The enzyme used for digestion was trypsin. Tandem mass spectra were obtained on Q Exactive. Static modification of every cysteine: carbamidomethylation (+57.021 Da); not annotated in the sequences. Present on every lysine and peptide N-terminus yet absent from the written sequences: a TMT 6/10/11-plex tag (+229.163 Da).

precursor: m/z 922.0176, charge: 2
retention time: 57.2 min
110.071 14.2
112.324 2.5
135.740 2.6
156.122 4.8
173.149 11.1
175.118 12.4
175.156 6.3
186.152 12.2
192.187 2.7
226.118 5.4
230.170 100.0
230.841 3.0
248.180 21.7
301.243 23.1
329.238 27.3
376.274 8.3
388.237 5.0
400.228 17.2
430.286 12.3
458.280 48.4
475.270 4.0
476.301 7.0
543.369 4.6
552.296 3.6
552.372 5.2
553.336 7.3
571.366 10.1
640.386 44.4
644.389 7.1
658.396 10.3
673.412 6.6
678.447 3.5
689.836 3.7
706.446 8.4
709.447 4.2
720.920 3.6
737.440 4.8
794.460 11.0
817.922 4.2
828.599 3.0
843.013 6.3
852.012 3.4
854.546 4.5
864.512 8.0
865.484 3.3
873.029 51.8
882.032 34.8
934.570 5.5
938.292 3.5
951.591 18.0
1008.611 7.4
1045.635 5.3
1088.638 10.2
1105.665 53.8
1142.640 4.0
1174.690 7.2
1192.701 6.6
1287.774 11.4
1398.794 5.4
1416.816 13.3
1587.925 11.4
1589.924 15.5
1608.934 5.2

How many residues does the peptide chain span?
13 residues in total.

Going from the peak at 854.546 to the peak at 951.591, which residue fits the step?
The spacing of 97.045 matches proline (P), whose residue mass is 97.053.

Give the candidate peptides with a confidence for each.
VELS(+79.97)PGPPKPAGR (confident)

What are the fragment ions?
230.170,cleaved tag
1105.665,y9
873.029,parent-H3PO4^2+
458.280,b2
640.386,b4-H3PO4
329.238,b1
301.243,a1
951.591,y7
400.228,y4
1416.816,y12-H3PO4
175.118,y1
430.286,a2
1287.774,y11-H3PO4
794.460,b6-H3PO4
1088.638,y9-NH3
571.366,b3
706.446,internal PGPPK
1008.611,y8
553.336,y9^2+
1174.690,y10-H3PO4
644.389,y11-H3PO4^2+
476.301,y7^2+
673.412,b9-H3PO4^2+
934.570,y7-NH3
226.118,internal PAG
552.372,internal PPK
737.440,b5-H3PO4
543.369,a3
854.546,y6

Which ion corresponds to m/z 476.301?
m/z 476.301 is due to y7^2+, that is, the last 7 residues (PPKPAGR), charge 2+.

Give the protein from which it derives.
Pseudouridylate synthase RPUSD2 (RPUSD2, Q8IZ73), residues 65 to 77.

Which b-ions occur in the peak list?
b1, b2 and b3.

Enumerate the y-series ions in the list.
y1, y4, y6, y7, y8 and y9.